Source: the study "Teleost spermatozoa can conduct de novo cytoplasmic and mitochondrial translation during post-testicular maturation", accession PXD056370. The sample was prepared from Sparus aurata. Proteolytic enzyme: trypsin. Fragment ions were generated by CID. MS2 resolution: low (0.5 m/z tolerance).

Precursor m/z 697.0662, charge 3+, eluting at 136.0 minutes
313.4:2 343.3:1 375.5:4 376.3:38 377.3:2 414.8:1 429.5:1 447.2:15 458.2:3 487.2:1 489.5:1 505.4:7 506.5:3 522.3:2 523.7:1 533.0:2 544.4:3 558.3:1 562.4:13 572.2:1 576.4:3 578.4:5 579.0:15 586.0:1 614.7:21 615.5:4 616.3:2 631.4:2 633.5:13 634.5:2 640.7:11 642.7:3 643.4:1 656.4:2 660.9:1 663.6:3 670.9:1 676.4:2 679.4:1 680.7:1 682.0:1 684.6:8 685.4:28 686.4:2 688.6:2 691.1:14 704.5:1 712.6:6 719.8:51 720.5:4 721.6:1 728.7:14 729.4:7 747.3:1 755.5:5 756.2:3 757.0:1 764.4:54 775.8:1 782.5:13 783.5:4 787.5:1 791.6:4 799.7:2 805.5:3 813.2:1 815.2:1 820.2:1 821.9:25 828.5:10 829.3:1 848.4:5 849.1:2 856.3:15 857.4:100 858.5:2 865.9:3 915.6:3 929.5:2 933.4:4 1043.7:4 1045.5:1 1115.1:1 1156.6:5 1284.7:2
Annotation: 857.4 = b15(2+) | 764.4 = b13(2+) | 719.8 = b12-18(2+) | 376.3 = y1 | 821.9 = b14(2+) | 579.0 = b9(2+) | 447.2 = y2 | 691.1 = precursor-18(3+) | 728.7 = y12-18(2+) or b12(2+) | 633.5 = y4 | 562.4 = y3 | 828.5 = b6 | 684.6 = b11-18(2+) | 729.4 = b5 | 1156.6 = b9 | 755.5 = b13-18(2+) | 615.5 = y4-18 | 933.4 = y7 | 1043.7 = b8 | 544.4 = y3-18 | 915.6 = y7-18 | 805.5 = y6 | 458.2 = b2 | 634.5 = y4 M+1 | 377.3 = y1 M+1 | 522.3 = b8(2+) | 1284.7 = b10
Peptide call: [TMT6plex]-DLSALVTNIQTAADAK[TMT6plex]
Est. probability: 0.99
Elemental formula: C85[13C]8H159N21[15N]2O30; Calculated mass: 2088.1832 Da; Precursor mass error: -3.1 ppm; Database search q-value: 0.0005; Species: Sparus aurata; Residues whose order the peaks leave open: D1-L2, S3-L5, T7-N8, T11-A12